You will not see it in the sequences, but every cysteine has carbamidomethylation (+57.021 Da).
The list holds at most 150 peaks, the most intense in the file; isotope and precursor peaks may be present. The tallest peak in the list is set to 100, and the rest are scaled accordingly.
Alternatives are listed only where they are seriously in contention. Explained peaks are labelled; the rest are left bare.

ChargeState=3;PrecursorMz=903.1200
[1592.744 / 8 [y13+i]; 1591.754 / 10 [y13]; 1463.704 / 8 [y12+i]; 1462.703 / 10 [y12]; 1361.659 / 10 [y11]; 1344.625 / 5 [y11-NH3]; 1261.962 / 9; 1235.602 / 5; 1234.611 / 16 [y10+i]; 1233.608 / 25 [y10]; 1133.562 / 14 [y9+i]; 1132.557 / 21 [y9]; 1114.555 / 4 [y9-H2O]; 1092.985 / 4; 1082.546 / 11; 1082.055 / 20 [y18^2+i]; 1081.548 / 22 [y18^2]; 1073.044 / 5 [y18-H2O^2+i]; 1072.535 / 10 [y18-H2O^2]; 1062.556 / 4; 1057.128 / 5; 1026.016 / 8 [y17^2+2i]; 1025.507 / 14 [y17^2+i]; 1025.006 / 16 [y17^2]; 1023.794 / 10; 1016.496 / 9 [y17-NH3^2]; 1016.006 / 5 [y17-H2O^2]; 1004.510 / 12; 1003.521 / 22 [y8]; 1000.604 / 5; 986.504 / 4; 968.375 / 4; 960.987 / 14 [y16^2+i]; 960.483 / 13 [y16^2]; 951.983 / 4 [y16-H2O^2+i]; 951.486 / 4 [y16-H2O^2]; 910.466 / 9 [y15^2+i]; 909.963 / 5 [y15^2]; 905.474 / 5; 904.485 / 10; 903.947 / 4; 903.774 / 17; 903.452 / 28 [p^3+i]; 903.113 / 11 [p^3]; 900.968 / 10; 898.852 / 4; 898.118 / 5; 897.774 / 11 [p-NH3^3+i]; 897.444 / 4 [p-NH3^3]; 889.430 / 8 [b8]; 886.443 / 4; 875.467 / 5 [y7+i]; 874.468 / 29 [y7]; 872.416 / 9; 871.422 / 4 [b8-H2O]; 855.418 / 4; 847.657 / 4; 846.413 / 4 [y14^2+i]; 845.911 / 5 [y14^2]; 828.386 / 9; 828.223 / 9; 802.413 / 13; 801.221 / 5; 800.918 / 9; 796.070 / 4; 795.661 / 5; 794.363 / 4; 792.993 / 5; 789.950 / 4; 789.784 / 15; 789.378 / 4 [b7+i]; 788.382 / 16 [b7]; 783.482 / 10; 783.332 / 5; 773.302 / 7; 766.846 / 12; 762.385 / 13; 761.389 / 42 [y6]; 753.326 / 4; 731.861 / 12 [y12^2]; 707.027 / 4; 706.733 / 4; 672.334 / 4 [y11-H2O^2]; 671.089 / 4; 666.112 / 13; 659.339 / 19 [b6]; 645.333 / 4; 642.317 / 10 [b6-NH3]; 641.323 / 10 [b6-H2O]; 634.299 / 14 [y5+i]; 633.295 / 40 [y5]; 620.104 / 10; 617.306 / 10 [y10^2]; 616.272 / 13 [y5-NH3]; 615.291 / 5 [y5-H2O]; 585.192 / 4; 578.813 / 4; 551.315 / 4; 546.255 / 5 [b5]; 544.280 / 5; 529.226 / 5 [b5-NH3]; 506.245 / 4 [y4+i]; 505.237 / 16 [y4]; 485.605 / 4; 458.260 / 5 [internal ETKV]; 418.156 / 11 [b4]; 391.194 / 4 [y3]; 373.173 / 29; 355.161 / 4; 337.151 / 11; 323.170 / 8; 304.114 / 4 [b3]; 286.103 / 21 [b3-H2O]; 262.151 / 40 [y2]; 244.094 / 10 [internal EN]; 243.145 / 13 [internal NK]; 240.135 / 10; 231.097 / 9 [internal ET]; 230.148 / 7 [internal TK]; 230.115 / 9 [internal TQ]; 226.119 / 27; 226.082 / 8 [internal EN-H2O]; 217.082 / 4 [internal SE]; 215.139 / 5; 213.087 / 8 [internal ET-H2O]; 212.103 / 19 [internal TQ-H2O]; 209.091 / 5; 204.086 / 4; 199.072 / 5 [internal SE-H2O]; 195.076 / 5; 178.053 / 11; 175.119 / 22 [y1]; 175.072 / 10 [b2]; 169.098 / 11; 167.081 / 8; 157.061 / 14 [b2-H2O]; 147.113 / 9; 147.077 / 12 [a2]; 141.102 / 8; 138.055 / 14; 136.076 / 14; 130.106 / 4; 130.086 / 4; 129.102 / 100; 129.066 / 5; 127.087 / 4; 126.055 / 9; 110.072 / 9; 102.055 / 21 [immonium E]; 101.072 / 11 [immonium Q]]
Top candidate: SSENKLETKVETQTEELKQNESR, very strong, 99%
Monoisotopic mass: 2706.3308 Da
Precursor mass error: +2.7 ppm
Share of listed intensity explained: 58%
Cleavages seen: 21 of 22
Organism: Homo sapiens
Neutral mass: 2706.338 Da
Residues whose order the peaks leave open: none

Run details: The specimen is from Homo sapiens. Conditions of this sample: material: peripheral blood mononuclear cells; treatment: inflammatory stimulation; extract: nuclear proteins; method: Q Exactive LC-MS/MS. The enzyme used for digestion was trypsin. How were the ions fragmented? By HCD.